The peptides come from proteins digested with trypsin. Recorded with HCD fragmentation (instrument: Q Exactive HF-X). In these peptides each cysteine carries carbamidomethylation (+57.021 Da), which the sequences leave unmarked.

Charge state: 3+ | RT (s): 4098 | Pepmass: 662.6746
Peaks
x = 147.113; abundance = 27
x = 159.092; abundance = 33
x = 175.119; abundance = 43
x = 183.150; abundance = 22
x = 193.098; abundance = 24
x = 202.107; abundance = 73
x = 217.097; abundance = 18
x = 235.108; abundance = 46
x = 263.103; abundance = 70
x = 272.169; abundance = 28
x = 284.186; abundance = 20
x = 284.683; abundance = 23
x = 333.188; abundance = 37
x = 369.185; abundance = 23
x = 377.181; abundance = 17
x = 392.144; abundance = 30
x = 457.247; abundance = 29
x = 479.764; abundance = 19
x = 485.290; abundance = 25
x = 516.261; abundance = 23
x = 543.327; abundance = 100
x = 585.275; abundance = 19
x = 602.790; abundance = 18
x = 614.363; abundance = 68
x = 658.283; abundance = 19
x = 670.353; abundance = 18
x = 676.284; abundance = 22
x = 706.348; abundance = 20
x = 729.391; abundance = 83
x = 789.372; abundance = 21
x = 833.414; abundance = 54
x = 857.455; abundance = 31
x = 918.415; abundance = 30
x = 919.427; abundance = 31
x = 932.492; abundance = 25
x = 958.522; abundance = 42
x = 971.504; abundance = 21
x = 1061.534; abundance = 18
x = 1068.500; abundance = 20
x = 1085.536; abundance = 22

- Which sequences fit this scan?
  {"FDGNAAVLLNNQDAPIGTR": "99%"}

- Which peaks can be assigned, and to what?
    175.119 y1
  333.188 y3
  543.327 y5
  272.169 y5(2+)
  614.363 y6
  729.391 y7
  857.455 y8
  971.504 y9
  1085.536 y10
  263.103 b2
  1068.500 y10-NH3
  658.283 b7-NH3
  235.108 a2

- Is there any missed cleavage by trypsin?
  No, none.